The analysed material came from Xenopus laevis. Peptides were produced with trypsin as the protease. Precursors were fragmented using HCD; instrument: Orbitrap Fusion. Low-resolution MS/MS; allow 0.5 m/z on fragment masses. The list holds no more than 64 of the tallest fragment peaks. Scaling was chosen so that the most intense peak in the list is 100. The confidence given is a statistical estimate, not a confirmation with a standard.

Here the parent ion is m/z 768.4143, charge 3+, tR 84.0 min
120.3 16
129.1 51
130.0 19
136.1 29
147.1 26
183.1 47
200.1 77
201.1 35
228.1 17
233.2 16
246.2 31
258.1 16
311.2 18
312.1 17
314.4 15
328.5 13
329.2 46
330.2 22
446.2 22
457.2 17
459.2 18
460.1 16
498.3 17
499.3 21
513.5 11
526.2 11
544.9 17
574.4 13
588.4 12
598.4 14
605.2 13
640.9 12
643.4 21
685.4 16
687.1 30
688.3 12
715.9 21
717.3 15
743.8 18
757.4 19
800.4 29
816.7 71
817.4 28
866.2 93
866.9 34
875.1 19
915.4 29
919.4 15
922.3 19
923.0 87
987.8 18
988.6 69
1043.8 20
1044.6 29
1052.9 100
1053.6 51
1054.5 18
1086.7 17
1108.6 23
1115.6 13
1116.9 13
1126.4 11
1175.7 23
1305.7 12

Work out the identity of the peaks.
147.1 y1 +K, 246.2 y2 +V, 446.2 y4 +SI, 574.4 y5 +Q, 800.4 y7 +IL, 915.4 y8 +D, 1115.6 y10 +SI, 715.9 y13^2 +RSA, 816.7 y15^2 +SD, 544.9 y15^3, 866.2 y16^2 +V, 923.0 y17^2 +L, 1052.9 y19^2 +EM, 1116.9 y20^2 +Q, 200.1 b2 +AQ, 329.2 b3 +E, 129.1 y1-18, 228.1 y2-18, 183.1 b2-17, 311.2 b3-18

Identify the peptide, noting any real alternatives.
AQEMLVSDRSASIDILQSIVK
Estimated confidence: 99%

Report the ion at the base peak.
The peak at m/z 1052.9 is assigned to y19^2, which represents the last 19 residues (EMLVSDRSASIDILQSIVK), charge 2+.